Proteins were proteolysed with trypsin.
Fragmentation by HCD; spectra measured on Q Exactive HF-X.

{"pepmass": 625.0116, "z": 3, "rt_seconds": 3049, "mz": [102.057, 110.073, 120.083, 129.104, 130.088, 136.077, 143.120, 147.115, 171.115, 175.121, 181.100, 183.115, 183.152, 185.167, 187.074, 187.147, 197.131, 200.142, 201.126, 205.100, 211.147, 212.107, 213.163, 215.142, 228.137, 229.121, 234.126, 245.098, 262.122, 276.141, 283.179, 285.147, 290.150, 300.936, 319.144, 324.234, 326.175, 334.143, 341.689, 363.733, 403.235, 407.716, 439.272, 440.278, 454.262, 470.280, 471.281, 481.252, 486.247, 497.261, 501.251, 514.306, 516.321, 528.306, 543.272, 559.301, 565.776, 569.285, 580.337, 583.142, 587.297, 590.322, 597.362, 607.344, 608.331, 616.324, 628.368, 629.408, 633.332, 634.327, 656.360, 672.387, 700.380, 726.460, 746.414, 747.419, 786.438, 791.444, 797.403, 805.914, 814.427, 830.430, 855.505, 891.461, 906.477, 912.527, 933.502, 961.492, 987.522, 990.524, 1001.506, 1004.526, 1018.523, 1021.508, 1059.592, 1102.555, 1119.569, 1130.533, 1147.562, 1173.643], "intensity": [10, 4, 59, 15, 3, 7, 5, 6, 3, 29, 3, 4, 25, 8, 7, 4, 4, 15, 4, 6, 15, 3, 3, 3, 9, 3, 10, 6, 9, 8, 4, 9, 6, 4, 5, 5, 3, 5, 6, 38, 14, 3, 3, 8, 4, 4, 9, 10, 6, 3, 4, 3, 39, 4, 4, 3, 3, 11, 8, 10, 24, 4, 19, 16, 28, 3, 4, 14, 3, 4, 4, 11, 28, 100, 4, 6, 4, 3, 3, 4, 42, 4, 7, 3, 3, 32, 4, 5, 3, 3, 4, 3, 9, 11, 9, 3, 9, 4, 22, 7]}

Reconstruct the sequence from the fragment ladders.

Given a precursor m/z of 625.0116 and a charge of 3+, the neutral mass equals 1872.013 Da.

Reading from the C-terminal end, the y series starts at water plus a proton (19.018):
y1 175.121: +156.103 = R
y2 290.150: +115.029 = D
y3 403.235: +113.085 = L/I
y4 516.321: +113.086 = L/I
y5 629.408: +113.087 = L/I
y6 726.460: +97.052 = P
y7 855.505: +129.045 = E
y8 912.527: +57.022 = G
y9 1059.592: +147.065 = F
y10 1173.643: +114.051 = N
Interval from the last y ion to the full peptide (MH+): 699.38 = a gap that this step does not resolve

b series read N-terminus first; origin at a proton (1.007):
b? 486.247: +485.240 = a gap that this step does not resolve
b? 587.297: +101.050 = T
b? 700.380: +113.083 = L/I
b? 814.427: +114.047 = N
b? 961.492: +147.065 = F
b? 1018.523: +57.031 = G
b? 1147.562: +129.039 = E

Sequence with mass gaps: (485.240 Da)TLNFGEPLLLDR. L = Leu or Ile.

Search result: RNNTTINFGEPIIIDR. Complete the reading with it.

The gap of 485.240 is RNNT, calculated 485.235.
The peptide's calculated mass is 1871.985 Da.

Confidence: almost certain, 99%
Marked peaks: 102.057 Imm-E, 120.083 Imm-F, 175.121 y1, 183.152 internal-PI-CO, 187.074 internal-GE, 187.147 internal-TI-CO, 197.131 internal-TI-H2O, 200.142 internal-IN-CO, 201.126 internal-ID-CO, 205.100 internal-FG, 211.147 internal-PI, 215.142 internal-TI, 228.137 internal-IN, 229.121 internal-ID, 234.126 internal-NF-CO, 262.122 internal-NF, 285.147 b5-H2O^2+, 290.150 y2, 319.144 internal-NFG, 324.234 internal-PII, 334.143 internal-FGE, 341.689 b6-H2O^2+, 363.733 y6^2+, 403.235 y3, 407.716 b7^2+, 481.252 b8^2+, 486.247 b4, 501.251 b9-NH3^2+, 516.321 y4, 559.301 a5, 565.776 b10-NH3^2+, 569.285 b5-H2O, 587.297 b5, 629.408 y5, 672.387 a6, 700.380 b6, 726.460 y6, 786.438 a7, 797.403 b7-NH3, 814.427 b7, 855.505 y7, 912.527 y8, 933.502 a8, 961.492 b8, 990.524 a9, 1018.523 b9, 1059.592 y9, 1119.569 a10, 1130.533 b10-NH3, 1147.562 b10, 1173.643 y10